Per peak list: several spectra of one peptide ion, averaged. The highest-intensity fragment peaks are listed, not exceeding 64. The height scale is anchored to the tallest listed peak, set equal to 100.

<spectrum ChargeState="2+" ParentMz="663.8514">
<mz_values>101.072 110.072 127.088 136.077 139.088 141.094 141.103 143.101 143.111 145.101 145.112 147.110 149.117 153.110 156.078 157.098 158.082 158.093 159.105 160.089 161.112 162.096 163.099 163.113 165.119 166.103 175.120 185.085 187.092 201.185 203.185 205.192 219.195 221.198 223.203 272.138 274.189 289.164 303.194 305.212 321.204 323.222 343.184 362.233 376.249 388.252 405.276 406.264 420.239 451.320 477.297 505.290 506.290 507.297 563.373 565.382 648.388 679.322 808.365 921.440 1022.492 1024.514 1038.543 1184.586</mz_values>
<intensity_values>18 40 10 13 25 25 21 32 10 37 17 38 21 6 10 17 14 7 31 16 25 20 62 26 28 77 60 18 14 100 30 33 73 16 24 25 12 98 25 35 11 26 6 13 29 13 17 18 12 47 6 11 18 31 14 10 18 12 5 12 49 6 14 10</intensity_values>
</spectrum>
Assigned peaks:
175.120 → y1
289.164 → y2
679.322 → y5
808.365 → y6
406.264 → b1
648.388 → b3
1038.543 → b6
158.093 → y1-NH3
272.138 → y2-NH3
101.072 → imm. Q
305.212 → whole tag
Top candidate: (+304.21)-TLEFQDNR 99%
Modified residues: an iTRAQ 8-plex tag on the N-terminus; Formula: C50[13C]7H91N16[15N]O19; Monoisotopic mass: 1325.6882 Da; Intensity explained: 19%; Protein: Glutamine--tRNA ligase (glnS, P00962); Protein's organism: Escherichia coli

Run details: The sample was sourced from Escherichia coli. Peptides were fragmented with HCD.